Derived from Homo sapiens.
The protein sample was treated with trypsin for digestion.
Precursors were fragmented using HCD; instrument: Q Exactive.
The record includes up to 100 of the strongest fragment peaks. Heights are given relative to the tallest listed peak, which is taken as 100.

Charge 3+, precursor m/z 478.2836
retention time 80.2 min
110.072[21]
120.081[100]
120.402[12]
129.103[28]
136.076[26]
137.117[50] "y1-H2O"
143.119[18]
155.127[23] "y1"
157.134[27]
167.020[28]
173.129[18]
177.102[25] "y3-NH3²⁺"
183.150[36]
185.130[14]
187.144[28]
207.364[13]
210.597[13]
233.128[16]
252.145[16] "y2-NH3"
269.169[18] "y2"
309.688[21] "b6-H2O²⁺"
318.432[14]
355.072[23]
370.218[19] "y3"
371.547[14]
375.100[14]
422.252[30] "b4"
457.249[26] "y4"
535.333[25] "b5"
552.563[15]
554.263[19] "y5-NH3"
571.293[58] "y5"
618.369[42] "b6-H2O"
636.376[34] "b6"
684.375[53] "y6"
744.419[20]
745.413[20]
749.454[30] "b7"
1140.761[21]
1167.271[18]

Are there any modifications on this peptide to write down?
Yes (a heavy SILAC label on K1 and a heavy SILAC label on K13).

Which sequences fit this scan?
K(+8)GDILTLLNSTNK(+8) (prob. 99%)

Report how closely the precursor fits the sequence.
+1.5 ppm, based on a calculated m/z of 478.2829.

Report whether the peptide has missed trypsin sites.
The peptide contains none.

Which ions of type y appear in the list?
y1, y2, y3, y4, y5 and y6.